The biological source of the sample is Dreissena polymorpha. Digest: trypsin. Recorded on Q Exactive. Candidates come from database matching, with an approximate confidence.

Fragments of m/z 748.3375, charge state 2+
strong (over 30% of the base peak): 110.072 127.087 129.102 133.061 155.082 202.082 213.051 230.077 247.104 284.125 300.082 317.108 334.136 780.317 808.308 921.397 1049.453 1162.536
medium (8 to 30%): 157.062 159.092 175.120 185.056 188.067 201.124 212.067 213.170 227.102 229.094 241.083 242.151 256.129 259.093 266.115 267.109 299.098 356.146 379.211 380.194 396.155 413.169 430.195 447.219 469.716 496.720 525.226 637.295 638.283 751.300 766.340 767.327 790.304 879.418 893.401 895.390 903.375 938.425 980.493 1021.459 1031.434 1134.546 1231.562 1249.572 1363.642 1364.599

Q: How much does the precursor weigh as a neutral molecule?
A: That works out to 1494.660 Da: (m/z − 1.00728) × 2.

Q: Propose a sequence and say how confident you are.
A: GPEEEEHIQLSNN [firm]

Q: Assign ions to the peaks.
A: immonium H (110.07); a2 (127.09); y1 (133.06); b2 (155.08); internal-LS (201.12); internal-SN (202.08); internal-PE (227.10); y2-H2O (229.09); y2-NH3 (230.08); internal-EE-H2O (241.08); internal-IQ (242.15); y2 (247.10); a3 (256.13); internal-EE (259.09); b3-H2O (266.12); internal-EH (267.11); b3 (284.13); y3-NH3 (317.11); y3 (334.14); internal-PEE (356.15); internal-HIQ (379.21); internal-EHI (380.19); internal-EEH (396.16); b4 (413.17); y4-NH3 (430.20); y4 (447.22); b9(2+) (525.23); a7 (780.32); b7-H2O (790.30); b7 (808.31); a8 (893.40); b8-H2O (903.38); b8 (921.40); a9 (1021.46); b9-H2O (1031.43); b9 (1049.45); a10 (1134.55); b10 (1162.54); b11-H2O (1231.56); b11 (1249.57)

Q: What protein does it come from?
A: Cytochrome b561 domain-containing protein (DPMN_063238, A0A9D4CA48), residues 239 to 251.